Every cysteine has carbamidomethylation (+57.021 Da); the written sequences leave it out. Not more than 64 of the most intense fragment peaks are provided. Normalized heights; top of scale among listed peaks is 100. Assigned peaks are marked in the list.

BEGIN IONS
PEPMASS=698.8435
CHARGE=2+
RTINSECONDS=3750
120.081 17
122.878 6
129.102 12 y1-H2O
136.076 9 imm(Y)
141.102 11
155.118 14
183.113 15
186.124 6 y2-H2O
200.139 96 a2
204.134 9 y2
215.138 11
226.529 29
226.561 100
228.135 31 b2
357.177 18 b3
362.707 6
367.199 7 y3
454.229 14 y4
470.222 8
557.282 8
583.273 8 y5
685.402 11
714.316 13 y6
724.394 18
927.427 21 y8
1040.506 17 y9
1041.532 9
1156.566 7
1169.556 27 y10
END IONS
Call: NIEINVMESYGK
Probability correct: 99%
Elemental formula: C60H97N15O21S | Protein: Proteasome subunit alpha type (FOMPIDRAFT_148258, S8G6Z7) | Position in protein: 206-217 | Residues the ladder does not order: N1-I2, N5-V6, G11-K12

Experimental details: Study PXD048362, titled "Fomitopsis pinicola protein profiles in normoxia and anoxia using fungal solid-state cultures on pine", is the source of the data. Sample source (organism): Fomitopsis pinicola. Cleaved with trypsin. Acquisition was done on Orbitrap Exploris 480.